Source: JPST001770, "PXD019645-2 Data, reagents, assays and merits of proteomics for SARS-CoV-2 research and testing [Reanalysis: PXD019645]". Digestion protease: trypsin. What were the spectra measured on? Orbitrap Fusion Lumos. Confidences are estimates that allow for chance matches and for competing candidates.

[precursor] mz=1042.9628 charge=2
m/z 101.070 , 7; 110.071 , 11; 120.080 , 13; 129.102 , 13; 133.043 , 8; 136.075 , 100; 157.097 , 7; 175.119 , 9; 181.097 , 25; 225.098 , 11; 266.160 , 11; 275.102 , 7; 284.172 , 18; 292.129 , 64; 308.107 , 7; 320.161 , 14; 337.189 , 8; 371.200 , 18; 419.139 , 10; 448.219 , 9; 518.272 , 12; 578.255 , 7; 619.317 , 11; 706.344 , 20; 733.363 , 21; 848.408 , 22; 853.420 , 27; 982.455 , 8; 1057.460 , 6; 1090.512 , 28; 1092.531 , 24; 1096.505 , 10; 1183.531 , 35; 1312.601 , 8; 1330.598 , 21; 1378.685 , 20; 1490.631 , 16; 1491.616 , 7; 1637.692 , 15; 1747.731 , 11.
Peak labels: 101.070 immonium Q | 110.071 immonium H | 120.080 immonium F | 129.102 a2 | 133.043 immonium C(cam) | 136.075 immonium Y | 157.097 b2 | 225.098 internal SH | 266.160 y2-18 | 284.172 y2 | 292.129 internal YQ | 308.107 internal FC[Carbamidomethyl] | 320.161 b3 | 371.200 y3 | 448.219 b4 | 518.272 y4 | 578.255 b5-17 | 619.317 y5 | 706.344 y6 | 853.420 y7 | 982.455 y8 | 1096.505 y9 | 1183.531 y10 | 1312.601 y11-18 | 1330.598 y11 | 1490.631 y12 | 1637.692 y13 | 1747.731 y14-18
Call: GVYQFC[Carbamidomethyl]FSNEFSTFSHK - 99%
Modified residues: carbamidomethylation on C6
Calculated monoisotopic mass: 2083.9098 Da
Intensity explained: 73%
Backbone bonds with an ion: 14 of 16
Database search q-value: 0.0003
Observed mass: 2083.911 Da
Residues whose order the peaks leave open: G1-V2, H16-K17